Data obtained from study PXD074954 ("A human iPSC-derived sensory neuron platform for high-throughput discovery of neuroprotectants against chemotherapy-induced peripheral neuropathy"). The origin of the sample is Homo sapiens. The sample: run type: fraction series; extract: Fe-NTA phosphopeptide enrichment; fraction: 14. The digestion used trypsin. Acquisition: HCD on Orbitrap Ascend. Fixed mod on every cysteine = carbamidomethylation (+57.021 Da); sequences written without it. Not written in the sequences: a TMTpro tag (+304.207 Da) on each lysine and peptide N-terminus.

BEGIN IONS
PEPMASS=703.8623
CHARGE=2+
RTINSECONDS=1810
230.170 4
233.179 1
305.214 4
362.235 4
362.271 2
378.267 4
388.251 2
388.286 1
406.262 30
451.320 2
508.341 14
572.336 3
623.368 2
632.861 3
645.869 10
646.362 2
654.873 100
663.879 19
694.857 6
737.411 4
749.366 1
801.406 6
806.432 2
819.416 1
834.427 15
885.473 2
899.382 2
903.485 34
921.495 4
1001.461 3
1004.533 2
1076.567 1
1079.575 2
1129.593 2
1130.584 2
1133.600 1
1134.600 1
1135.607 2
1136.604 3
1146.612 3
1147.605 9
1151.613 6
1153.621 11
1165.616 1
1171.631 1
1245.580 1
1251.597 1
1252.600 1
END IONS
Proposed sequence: TPS(ph)NDGK
ID confidence: secure, 99%
Modified residues: phosphorylation on S3
Elemental formula: C44[13C]14H98N11[15N]4O22P
Theoretical neutral mass: 1405.7100 Da
Mass error: +0.1 ppm
Cleavages seen: 5 of 6
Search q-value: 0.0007
From protein: Mediator of RNA polymerase II transcription subunit 1 (MED1, Q15648)
Species: Homo sapiens
Ions assigned: {"654.873": "precursor-H3PO4++", "903.485": "y6-H3PO4", "406.262": "b1", "508.341": "y2", "801.406": "b5-H3PO4", "694.857": "precursor-H2O++", "378.267": "a1", "737.411": "y4", "305.214": "tag ion", "1001.461": "y6", "572.336": "b3-H3PO4", "899.382": "b5", "623.368": "y3", "806.432": "y5-H3PO4", "451.320": "y1"}